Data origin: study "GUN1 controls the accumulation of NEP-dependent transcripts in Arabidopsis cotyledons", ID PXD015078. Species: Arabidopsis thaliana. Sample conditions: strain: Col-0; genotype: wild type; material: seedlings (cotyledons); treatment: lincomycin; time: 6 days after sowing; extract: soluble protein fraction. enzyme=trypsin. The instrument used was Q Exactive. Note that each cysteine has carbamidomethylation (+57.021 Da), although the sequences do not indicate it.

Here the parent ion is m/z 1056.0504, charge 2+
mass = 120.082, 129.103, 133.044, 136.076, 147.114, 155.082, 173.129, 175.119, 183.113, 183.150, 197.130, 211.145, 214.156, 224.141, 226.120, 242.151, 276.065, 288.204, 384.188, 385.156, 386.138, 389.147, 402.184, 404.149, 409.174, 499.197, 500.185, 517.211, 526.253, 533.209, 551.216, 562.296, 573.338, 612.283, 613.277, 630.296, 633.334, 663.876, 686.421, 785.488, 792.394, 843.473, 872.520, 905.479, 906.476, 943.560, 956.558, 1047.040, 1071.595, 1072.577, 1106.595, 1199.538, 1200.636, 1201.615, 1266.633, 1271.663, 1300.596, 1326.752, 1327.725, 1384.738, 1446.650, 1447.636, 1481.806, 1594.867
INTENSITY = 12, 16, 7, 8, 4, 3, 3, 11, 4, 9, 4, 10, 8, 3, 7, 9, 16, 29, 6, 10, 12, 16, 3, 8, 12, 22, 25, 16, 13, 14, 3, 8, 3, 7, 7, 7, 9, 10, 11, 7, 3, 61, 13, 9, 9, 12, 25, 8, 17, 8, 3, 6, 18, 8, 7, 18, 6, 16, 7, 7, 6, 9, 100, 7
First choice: QLCDLPLAEDIPIASNSVR (0.99)
Chemical formula: C90H151N25O31S
Monoisotopic mass: 2110.0729 Da
Explained intensity: 60%
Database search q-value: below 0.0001
Measured neutral mass: 2110.086 Da
Order taken from the database: Q1-L2, P12-I13, S15-V18
Peak labels: 133.044 is C(cam) immonium | 175.119 is y1 | 183.150 is LP-CO internal | 211.145 is LP internal | 214.156 is a2 | 224.141 is b2-H2O | 242.151 is b2 | 276.065 is CD internal | 385.156 is b3-NH3 | 402.184 is b3 | 499.197 is b4-H2O | 500.185 is b4-NH3 | 517.211 is b4 | 526.253 is PLAED internal | 562.296 is y5 | 612.283 is b5-H2O | 613.277 is b5-NH3 | 630.296 is b5 | 633.334 is y6 | 843.473 is y8 | 956.558 is y9 | 1047.040 is parent-H2O²⁺ | 1071.595 is y10 | 1200.636 is y11 | 1271.663 is y12 | 1384.738 is y13 | 1481.806 is y14 | 1594.867 is y15